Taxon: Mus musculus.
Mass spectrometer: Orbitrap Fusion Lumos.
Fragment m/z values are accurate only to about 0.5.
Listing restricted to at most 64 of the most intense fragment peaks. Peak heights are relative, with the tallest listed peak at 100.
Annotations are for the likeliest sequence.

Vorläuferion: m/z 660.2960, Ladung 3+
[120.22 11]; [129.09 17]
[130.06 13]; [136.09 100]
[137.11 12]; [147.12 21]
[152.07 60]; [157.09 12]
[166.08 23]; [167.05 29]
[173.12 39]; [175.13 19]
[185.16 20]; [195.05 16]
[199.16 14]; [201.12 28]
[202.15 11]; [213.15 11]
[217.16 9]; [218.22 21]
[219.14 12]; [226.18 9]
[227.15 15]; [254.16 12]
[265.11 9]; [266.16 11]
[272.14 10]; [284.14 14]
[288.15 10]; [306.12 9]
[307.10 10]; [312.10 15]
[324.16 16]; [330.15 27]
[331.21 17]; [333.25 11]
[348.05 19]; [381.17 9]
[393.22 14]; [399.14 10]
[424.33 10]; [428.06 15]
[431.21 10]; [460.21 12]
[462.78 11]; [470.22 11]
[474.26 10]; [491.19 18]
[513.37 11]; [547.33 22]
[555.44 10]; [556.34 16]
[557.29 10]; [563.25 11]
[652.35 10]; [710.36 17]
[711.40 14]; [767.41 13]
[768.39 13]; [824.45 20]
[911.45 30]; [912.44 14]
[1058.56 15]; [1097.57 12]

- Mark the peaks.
  F immonium = 120.22, y1-H2O+ = 129.09, Y immonium = 136.09, y1+ = 147.12, b3++ = 152.07, y3++ = 166.08, a2+ = 173.12, b2+ = 201.12, y2+ = 218.22, b3-H2O+ = 284.14, y3+ = 331.21, b4+ = 431.21, y4+ = 460.21, y5+ = 547.33, y6+ = 710.36, y7+ = 824.45, y8+ = 911.45, y8+ isotope = 912.44, y9+ = 1058.56

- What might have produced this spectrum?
    LSTEPS[+79.9663]PEFSNYSEIAK (confidence 95%)

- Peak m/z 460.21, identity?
  m/z 460.21: y4+, the last 4 residues (EIAK), charge 1+.

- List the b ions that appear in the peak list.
  b2, b3 and b4.

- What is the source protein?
  Reticulon-4 (Rtn4, Q99P72), residues 685 to 701.

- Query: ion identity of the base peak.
  For m/z 136.09, the assignment is Y immonium: the immonium ion of tyrosine.